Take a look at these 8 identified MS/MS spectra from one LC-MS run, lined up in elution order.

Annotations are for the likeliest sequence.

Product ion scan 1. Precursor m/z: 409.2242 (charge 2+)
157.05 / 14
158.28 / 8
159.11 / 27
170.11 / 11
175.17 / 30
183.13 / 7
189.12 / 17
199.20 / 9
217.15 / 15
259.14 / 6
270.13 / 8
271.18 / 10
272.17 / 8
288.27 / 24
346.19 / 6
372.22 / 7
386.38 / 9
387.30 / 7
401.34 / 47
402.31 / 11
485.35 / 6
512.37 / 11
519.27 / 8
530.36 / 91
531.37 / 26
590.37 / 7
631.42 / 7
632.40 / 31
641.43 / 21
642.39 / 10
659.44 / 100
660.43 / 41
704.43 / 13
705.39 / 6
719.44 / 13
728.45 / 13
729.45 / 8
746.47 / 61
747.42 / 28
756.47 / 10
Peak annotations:
mz,ion
159.11,b2
175.17,y1
270.13,b3-H2O
271.18,y2-NH3 or b3-NH3
288.27,y2 or b3
401.34,y3
402.31,y3+i
512.37,y4-H2O or b5-H2O
530.36,y4
531.37,y4+i
641.43,y5-H2O
659.44,y5
660.43,y5+i
728.45,y6-H2O
746.47,y6
747.42,y6+i
Suggested sequence: ASEELIR (very strong)

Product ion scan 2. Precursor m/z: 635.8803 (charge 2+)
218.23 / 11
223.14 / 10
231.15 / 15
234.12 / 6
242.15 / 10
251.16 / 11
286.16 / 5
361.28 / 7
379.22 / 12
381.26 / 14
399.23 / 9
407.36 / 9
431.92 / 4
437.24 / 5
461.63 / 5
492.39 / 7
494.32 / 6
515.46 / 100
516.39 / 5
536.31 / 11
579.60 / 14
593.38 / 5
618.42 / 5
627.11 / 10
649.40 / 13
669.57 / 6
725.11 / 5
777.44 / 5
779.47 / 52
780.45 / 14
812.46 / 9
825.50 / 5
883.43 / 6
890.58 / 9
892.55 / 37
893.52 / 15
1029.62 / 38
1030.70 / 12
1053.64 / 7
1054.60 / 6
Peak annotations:
mz,ion
218.23,y2
242.15,b2
361.28,b3-H2O
379.22,b3
381.26,y3
492.39,b4
494.32,y4
515.46,y9^2
579.60,y10^2
593.38,y5
627.11,p-H2O^2
777.44,b7
779.47,y7
780.45,y7+i
890.58,b8
892.55,y8
893.52,y8+i
1029.62,y9
1030.70,y9+i
1053.64,b9
1054.60,b9+i
Suggested sequence: LKHIGEVLYAK (very strong)

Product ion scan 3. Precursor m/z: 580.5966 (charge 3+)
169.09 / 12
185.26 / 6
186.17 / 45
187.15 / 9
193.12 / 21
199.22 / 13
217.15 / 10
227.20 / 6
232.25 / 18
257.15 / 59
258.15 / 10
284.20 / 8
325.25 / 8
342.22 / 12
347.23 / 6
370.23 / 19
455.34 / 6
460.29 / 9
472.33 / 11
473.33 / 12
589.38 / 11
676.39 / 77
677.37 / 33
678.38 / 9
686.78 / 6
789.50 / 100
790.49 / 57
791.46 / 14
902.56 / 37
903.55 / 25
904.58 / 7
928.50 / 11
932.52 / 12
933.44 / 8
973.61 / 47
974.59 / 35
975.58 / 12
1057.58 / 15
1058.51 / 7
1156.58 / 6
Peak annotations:
mz,ion
193.12,a2
284.20,y2
342.22,b6^2
686.78,y12^2
928.50,y8
1057.58,y9
1058.51,y9+i
1156.58,y10
Suggested sequence: GYFSEVEDTEEAVHK (strong)

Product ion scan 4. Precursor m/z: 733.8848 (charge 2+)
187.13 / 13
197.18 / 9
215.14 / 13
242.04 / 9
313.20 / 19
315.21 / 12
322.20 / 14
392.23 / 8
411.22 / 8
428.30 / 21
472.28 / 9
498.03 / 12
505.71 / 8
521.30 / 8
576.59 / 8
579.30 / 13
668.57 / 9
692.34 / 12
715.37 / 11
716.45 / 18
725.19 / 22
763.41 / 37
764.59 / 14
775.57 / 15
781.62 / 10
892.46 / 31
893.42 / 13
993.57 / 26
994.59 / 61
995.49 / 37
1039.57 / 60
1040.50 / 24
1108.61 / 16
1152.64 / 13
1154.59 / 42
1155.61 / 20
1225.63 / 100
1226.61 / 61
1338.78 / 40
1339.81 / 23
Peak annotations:
mz,ion
313.20,b3
322.20,y2
411.22,b4-NH3
428.30,b4
579.30,y4
692.34,y5
725.19,p-H2O^2
763.41,y6
764.59,y6+i
775.57,b7
892.46,y7
893.42,y7+i
1039.57,y8
1040.50,y8+i
1154.59,y9
1155.61,y9+i
1225.63,y10
1226.61,y10+i
1338.78,y11
1339.81,y11+i
Suggested sequence: KLADFEAIQEFR (very strong)

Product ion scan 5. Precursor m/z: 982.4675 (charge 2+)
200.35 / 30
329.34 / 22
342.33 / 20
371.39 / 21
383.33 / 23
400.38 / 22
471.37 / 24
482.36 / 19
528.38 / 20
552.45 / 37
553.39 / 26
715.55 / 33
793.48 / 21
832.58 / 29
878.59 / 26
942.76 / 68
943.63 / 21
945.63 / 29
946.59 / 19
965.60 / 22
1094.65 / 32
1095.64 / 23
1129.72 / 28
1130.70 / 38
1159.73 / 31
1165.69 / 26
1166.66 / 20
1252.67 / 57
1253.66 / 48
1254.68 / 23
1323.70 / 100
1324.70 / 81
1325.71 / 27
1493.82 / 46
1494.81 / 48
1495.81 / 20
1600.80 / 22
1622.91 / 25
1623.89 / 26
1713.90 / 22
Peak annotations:
mz,ion
342.33,b4
371.39,y3-H2O
471.37,b5
528.38,b6
552.45,y4
715.55,y5
878.59,y6
1094.65,y8
1095.64,y8+i
1165.69,y9
1166.66,y9+i
1252.67,y10
1253.66,y10+i
1323.70,y11
1324.70,y11+i
1493.82,y13
1494.81,y13+i
1622.91,y14
1623.89,y14+i
Suggested sequence: AAAQEGIASASEYYYELK (very strong)

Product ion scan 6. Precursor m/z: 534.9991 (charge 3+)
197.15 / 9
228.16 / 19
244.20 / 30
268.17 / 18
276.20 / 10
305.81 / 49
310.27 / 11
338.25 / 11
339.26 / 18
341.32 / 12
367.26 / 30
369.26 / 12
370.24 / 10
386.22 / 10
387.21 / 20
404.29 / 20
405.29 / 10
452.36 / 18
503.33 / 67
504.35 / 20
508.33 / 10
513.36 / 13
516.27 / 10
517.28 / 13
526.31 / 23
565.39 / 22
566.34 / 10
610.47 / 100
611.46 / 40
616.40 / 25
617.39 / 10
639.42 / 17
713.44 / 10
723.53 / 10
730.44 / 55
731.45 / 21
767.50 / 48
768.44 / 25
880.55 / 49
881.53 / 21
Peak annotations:
mz,ion
244.20,y2
305.81,y6^2
339.26,b3
508.33,b5-NH3
513.36,y5
565.39,b11-H2O^2
610.47,y6
611.46,y6+i
723.53,y7
767.50,b7
768.44,b7+i
880.55,b8
881.53,b8+i
Suggested sequence: IKPDAIEILPGLVPK (strong)

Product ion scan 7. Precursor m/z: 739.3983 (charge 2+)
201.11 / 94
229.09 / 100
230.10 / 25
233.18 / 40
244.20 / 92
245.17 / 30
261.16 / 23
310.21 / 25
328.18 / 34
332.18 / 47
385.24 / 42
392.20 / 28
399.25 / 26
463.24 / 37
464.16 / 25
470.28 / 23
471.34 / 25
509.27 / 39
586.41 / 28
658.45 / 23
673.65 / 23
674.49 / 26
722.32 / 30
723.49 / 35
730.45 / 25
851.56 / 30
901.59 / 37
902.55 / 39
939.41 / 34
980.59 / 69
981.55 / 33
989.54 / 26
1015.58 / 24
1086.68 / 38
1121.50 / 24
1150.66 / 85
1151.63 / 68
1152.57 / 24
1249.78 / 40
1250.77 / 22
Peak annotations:
mz,ion
201.11,a2
229.09,b2
310.21,y2 or b3-H2O
328.18,b3
385.24,b4
470.28,a5
509.27,y4
723.49,y6
730.45,p-H2O^2
851.56,y7
980.59,y8
981.55,y8+i
1150.66,y10
1151.63,y10+i
1249.78,y11
1250.77,y11+i
Suggested sequence: DLVGIEQTLAQYK (very strong)

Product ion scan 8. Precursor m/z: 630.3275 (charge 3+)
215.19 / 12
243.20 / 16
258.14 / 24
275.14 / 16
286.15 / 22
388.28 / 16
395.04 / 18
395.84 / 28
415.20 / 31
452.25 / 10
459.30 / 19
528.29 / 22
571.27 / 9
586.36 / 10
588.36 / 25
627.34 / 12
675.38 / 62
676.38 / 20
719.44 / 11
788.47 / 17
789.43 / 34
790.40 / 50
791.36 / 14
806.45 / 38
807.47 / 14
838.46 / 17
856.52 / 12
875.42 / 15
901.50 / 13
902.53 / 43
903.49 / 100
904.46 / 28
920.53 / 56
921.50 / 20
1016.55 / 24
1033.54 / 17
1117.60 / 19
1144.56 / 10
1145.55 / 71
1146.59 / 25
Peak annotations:
mz,ion
258.14,a3 or y2-NH3
275.14,y2
286.15,b3
388.28,y3
415.20,b4
459.30,y4
528.29,b5
571.27,y5-NH3
588.36,y5
627.34,b6
675.38,y6
676.38,y6+i
788.47,y7-H2O
789.43,y7-NH3
806.45,y7
807.47,y7+i
838.46,b9-H2O
856.52,b9
903.49,y8-NH3
904.46,y8-NH3+i
920.53,y8
921.50,y8+i
1016.55,y9-NH3
1033.54,y9
Suggested sequence: DGIEIVGTALNMSEAIQK (very strong)

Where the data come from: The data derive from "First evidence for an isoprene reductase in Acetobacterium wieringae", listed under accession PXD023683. Sample conditions: organism: enrichment culture (Acetobacterium wieringae and Comamonas sp.); material: cells; medium: H2/bicarbonate minimal medium; treatment: no isoprene; time: 10 days. Proteins were cut into peptides with trypsin. Tandem mass spectra were obtained on Orbitrap Fusion Lumos by means of HCD fragmentation. Fragments were measured at unit resolution, so match them within 0.5 m/z.